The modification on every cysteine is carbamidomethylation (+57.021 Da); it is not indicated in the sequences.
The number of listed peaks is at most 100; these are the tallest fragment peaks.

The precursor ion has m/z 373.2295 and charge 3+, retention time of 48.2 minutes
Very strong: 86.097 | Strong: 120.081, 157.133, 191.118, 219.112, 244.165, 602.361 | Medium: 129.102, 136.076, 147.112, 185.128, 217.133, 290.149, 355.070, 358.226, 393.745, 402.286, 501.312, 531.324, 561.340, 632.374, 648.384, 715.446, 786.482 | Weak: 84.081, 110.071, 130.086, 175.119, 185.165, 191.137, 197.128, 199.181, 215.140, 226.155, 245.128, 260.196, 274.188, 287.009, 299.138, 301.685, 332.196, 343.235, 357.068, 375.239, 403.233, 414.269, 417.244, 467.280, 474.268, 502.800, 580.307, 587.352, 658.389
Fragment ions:
86.097	L/I immonium
157.133	a2
120.081	F immonium
219.112	int(AF)
191.118	int(AF-CO)
602.361	y5
185.128	b2
715.446	y6
786.482	y7
290.149	int(AFA)
531.324	y4
402.286	y3
129.102	y1-H2O
358.226	y6^2+
147.112	y1
393.745	y7^2+
84.081	K-NH3 immonium
332.196	b3
467.280	y8^2+
502.800	y9^2+
403.233	b4
301.685	y5^2+
587.352	b6
375.239	a4
130.086	y1-NH3
ID: IAFALAEVRK
Certainty: 0.99
Modified residues: none
Molecular formula: C52H88N14O13
Mass error: +1.0 ppm
Bond coverage: 8 of 9
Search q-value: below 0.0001
Neutral mass: 1116.667 Da
Order taken from the database: V8-R9

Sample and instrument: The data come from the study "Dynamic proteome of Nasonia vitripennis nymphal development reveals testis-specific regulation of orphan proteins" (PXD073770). Sample from Nasonia vitripennis. The digest was prepared with trypsin. Analysis was carried out on Q Exactive HF.